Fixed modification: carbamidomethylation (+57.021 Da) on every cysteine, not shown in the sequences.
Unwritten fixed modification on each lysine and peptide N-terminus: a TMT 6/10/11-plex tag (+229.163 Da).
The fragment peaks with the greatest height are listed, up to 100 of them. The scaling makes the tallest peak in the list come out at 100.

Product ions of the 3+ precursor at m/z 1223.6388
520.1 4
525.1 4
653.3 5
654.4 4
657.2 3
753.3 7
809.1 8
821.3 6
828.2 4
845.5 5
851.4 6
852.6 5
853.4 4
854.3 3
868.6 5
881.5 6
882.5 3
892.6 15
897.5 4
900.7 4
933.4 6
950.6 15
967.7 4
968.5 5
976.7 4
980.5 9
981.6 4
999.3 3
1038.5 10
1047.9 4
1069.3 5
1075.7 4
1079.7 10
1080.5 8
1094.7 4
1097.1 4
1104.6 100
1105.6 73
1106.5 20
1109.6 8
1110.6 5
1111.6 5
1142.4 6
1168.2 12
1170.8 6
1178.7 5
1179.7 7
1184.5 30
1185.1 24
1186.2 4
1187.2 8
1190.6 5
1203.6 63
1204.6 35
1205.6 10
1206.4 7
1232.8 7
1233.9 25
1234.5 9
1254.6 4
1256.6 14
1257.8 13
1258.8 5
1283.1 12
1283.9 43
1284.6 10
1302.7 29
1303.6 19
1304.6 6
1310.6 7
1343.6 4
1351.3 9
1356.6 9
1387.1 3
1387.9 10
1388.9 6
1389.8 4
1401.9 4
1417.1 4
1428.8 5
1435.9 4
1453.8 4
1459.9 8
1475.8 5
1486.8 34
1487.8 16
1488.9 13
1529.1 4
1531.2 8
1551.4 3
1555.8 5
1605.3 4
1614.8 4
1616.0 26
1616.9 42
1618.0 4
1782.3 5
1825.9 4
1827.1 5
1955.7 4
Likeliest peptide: ALQDPNVAAFMVEPIQGEAGVVVPDPGYLMGVR - 0.90
Formula: C162[13C]4H263N40[15N]O48S2 | Calculated monoisotopic mass: 3667.8945 Da | Mass error: +0.0 ppm | Backbone bonds with an ion: 12 of 32 | Species: Homo sapiens | Precursor neutral mass: 3667.895 Da | Stretches of unproven order: A1-N6, M11-V12, P14-G20, P24-D25, P26-R33
Fragment assignments:
- b6-NH3, 851.4
- b6, 868.6
- y8, 892.6
- b7-NH3, 950.6
- b7, 967.7
- b8, 1038.5
- b19-H2O 2+, 1097.1
- y10, 1104.6
- y10 iso1, 1105.6
- b9, 1109.6
- b9 iso1, 1110.6
- b21 2+, 1184.5
- y11, 1203.6
- y11 iso1, 1204.6
- b22 2+, 1233.9
- b10, 1256.6
- b10 iso1, 1257.8
- b23 2+, 1283.1
- y12, 1302.7
- y12 iso1, 1303.6
- y13, 1401.9
- b26-H2O 2+, 1428.8
- b12, 1486.8
- b12 iso1, 1487.8
- b13, 1616.0

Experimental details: The sample comes from Homo sapiens. Digestion enzyme: trypsin. The instrument in this experiment was Orbitrap Fusion; ions were fragmented by CID. Low-resolution MS/MS; allow 0.5 m/z on fragment masses.